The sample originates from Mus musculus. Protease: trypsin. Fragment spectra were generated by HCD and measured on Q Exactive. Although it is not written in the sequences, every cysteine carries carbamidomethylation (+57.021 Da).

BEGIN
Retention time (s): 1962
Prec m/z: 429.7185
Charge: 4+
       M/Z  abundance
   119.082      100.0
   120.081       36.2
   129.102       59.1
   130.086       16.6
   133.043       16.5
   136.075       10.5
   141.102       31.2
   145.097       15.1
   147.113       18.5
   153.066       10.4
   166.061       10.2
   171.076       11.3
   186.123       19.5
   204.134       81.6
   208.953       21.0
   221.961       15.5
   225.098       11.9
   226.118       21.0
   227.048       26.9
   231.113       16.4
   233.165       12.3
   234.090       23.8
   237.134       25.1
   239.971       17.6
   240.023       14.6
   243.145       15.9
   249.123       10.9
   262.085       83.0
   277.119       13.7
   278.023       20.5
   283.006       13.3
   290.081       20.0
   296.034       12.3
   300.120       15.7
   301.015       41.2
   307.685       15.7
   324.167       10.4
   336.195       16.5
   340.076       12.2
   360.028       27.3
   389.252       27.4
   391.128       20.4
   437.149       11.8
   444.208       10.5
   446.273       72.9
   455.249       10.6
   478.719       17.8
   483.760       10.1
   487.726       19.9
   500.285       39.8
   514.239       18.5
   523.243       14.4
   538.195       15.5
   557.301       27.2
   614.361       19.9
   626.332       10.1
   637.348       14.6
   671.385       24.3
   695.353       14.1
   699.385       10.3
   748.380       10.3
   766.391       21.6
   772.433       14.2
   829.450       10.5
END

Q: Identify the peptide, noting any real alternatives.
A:
#1 TCEFIVHSAPQK(+114.04)GK, probability 99%

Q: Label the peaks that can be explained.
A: 120.081 -> immonium F | 129.102 -> y1-H2O | 130.086 -> y1-NH3 | 133.043 -> immonium C(cam) | 147.113 -> y1 | 186.123 -> y2-H2O | 204.134 -> y2 | 234.090 -> a2 | 262.085 -> b2 | 324.167 -> internal VHS | 336.195 -> y5^2 | 391.128 -> b3 | 437.149 -> internal CEF | 444.208 -> b7^2 | 446.273 -> y3 | 478.719 -> b8-H2O^2 | 483.760 -> y8^2 | 487.726 -> b8^2 | 514.239 -> b9-H2O^2 | 523.243 -> b9^2 | 538.195 -> b4 | 557.301 -> y4-NH3 | 671.385 -> y5 | 829.450 -> y7

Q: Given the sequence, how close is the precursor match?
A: The m/z calculates to 429.7188, so the error is -0.7 ppm.